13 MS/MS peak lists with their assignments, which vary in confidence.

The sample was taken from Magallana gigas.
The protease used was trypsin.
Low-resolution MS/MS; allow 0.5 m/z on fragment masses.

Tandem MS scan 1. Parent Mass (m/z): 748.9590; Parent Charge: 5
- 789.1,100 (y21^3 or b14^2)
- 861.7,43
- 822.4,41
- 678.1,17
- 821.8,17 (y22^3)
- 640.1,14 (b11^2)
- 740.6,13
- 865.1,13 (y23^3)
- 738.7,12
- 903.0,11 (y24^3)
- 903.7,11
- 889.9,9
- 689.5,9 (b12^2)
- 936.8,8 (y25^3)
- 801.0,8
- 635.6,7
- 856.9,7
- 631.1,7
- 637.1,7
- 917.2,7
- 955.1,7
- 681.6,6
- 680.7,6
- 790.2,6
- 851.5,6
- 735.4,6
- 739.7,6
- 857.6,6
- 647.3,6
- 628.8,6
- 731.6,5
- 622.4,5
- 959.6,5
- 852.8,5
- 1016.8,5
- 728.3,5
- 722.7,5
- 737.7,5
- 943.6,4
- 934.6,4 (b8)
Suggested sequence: WIDVHDPATNEVVTRVPESTQDEMEAAVASC[Carbamidomethyl]KR (prob. 0.90)

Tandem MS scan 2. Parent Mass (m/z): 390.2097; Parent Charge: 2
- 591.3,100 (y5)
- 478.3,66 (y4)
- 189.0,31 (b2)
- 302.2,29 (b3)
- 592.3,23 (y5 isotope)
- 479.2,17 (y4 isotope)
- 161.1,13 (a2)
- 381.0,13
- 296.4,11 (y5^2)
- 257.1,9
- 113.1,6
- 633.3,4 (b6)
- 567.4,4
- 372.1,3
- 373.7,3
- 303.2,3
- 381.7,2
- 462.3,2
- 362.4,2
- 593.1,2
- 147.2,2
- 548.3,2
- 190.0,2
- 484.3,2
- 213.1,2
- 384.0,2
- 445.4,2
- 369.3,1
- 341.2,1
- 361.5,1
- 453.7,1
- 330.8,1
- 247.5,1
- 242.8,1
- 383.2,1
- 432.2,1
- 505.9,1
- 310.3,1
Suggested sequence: GMLPAYK (prob. 0.99)

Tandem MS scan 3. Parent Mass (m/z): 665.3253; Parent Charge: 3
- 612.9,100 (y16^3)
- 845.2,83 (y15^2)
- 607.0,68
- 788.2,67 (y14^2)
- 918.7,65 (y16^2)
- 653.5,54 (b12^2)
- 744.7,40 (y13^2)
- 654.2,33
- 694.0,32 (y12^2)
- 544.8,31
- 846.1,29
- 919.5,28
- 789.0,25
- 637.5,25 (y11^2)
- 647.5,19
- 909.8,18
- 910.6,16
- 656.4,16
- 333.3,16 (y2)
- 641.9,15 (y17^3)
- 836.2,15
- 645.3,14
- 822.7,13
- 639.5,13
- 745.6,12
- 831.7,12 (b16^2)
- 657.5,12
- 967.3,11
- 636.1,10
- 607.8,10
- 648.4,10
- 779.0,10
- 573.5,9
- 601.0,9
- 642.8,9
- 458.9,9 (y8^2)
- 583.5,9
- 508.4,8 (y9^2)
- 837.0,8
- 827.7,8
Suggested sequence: ASFNSTLEEVRAPSGDWK (prob. 0.99)

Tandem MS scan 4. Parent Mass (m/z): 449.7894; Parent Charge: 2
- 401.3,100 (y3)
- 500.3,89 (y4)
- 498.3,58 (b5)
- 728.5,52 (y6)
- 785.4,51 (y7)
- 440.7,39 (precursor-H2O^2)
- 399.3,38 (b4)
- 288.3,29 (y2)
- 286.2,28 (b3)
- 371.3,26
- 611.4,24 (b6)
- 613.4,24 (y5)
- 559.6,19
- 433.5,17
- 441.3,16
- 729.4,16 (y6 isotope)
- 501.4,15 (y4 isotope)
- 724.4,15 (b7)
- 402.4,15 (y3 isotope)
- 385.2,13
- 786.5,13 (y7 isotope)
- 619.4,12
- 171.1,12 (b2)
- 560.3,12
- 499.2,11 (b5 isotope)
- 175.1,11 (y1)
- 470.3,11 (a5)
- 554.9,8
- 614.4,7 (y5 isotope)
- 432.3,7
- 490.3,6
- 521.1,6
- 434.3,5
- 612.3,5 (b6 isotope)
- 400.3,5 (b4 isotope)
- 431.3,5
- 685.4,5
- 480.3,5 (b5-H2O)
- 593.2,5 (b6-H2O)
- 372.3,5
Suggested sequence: IGDLVLIR (prob. 0.99)

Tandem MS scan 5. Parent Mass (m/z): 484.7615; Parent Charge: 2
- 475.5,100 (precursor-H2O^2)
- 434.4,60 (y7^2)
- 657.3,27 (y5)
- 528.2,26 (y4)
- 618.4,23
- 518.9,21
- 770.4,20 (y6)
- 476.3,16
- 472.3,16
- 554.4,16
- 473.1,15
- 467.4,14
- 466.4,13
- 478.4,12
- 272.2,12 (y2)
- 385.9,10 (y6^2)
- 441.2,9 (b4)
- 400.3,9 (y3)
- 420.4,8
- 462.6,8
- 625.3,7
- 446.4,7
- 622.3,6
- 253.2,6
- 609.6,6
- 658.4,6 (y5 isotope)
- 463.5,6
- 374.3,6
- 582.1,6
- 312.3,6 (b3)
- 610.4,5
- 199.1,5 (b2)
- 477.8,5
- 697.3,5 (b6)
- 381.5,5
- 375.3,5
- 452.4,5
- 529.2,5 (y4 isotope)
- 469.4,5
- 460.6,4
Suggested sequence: TPLEQQPR (prob. 0.99)

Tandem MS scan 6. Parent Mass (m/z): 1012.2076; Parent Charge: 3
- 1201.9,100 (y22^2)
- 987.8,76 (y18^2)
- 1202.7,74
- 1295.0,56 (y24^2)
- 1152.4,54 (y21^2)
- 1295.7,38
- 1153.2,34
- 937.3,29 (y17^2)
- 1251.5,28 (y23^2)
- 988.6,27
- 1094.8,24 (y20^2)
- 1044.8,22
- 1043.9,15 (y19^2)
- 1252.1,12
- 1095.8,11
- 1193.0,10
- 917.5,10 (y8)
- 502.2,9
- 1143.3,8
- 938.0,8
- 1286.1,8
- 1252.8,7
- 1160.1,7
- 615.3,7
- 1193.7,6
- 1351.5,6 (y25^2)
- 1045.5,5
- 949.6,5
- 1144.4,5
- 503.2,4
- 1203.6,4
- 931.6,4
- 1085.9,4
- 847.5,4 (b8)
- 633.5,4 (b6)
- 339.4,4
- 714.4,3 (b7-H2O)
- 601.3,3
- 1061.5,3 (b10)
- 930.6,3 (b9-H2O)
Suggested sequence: LGYISVVDTLTPVTEVSETLPSTEDKIK (prob. 0.90)

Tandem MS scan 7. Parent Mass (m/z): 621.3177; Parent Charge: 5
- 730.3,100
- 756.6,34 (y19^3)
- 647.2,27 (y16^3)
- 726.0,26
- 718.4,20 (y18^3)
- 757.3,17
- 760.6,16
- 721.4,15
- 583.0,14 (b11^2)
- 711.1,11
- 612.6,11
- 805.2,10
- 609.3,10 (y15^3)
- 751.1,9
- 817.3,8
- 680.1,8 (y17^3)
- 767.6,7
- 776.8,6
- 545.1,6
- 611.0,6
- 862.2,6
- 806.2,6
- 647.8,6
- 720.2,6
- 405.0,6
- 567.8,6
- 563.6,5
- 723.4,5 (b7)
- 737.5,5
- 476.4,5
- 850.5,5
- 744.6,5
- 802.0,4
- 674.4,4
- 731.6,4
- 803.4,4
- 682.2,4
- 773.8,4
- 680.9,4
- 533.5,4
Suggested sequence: SVLHNDGLDNVNC[Carbamidomethyl]LIDGEKYLVMIDKK (prob. 0.90)

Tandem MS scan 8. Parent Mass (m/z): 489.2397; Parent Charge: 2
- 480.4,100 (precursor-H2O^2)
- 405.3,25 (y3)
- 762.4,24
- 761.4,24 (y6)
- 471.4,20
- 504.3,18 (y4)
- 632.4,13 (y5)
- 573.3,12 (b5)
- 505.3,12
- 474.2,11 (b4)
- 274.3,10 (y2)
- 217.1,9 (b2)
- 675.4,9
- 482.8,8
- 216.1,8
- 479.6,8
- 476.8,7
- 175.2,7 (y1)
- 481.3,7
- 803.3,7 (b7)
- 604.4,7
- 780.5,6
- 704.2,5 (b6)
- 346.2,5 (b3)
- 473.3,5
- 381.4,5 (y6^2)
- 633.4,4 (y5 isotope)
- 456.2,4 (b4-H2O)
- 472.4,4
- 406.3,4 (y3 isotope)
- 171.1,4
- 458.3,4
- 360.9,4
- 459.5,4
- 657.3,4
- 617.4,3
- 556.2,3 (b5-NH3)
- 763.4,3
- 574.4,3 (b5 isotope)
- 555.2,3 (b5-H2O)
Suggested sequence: TDEQVMVR (prob. 0.99)

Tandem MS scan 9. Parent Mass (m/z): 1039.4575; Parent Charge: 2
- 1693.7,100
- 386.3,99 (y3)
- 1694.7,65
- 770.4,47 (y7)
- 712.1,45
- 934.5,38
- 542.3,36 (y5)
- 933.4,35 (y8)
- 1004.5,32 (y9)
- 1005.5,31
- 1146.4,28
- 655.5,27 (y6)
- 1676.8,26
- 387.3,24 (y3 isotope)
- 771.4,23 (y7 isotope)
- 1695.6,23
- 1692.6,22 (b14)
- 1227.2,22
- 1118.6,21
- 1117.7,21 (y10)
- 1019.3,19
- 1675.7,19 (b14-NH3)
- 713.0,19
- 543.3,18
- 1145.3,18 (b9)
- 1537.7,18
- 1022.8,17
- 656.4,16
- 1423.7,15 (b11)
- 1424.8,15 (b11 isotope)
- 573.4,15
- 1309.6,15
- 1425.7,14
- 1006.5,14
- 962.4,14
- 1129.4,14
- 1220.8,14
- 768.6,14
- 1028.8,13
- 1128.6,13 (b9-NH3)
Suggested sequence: YYDEM[Oxidation]NELAYDLGVPNR (prob. 0.90)

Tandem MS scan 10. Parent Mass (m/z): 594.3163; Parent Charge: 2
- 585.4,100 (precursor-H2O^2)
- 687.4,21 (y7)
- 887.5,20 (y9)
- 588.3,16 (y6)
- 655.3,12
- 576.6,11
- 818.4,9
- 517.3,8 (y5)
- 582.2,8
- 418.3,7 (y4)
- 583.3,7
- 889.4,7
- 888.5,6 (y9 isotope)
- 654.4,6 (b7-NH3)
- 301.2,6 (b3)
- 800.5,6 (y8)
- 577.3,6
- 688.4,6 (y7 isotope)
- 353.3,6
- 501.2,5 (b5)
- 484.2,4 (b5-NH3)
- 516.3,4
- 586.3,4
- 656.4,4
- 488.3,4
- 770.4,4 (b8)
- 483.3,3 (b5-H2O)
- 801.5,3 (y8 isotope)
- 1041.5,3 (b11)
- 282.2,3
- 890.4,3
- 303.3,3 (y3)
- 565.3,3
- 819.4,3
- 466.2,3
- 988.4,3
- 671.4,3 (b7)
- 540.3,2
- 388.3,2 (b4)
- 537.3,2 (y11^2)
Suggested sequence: NGESLVAVDGVK (prob. 0.99)

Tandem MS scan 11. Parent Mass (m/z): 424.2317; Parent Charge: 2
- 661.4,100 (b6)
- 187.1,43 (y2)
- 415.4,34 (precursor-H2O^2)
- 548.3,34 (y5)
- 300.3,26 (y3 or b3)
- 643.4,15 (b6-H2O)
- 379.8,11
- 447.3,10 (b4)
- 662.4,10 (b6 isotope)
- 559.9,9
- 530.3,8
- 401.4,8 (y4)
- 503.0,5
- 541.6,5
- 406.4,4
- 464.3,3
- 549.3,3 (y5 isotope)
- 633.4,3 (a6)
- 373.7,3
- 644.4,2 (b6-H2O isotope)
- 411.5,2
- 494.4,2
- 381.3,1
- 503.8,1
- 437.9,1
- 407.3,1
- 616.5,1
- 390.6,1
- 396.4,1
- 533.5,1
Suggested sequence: IGEFTLPA (prob. 0.99)

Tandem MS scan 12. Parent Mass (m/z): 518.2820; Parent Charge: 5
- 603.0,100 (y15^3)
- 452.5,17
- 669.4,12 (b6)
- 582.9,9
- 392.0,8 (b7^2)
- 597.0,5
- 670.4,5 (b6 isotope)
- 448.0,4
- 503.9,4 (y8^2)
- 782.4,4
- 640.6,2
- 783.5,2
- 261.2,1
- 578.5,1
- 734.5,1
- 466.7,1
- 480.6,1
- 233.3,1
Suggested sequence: FLPPDVIPQIFSNITSIHHFHK (prob. 0.60)

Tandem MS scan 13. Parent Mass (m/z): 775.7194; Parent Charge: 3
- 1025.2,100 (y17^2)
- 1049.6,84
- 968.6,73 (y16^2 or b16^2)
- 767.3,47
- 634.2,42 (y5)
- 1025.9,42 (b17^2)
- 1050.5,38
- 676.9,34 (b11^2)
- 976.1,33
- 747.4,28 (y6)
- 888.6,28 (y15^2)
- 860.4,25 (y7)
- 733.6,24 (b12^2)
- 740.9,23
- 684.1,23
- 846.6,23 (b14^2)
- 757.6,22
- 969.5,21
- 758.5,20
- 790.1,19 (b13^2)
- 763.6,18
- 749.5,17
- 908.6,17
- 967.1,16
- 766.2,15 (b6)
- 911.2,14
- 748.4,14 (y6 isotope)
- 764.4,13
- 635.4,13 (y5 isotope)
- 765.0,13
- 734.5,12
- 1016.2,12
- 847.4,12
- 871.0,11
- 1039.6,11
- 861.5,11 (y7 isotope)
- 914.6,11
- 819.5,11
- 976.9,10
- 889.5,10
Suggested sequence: YLLC[Carbamidomethyl]TDDADREILLPFDQK (prob. 0.99)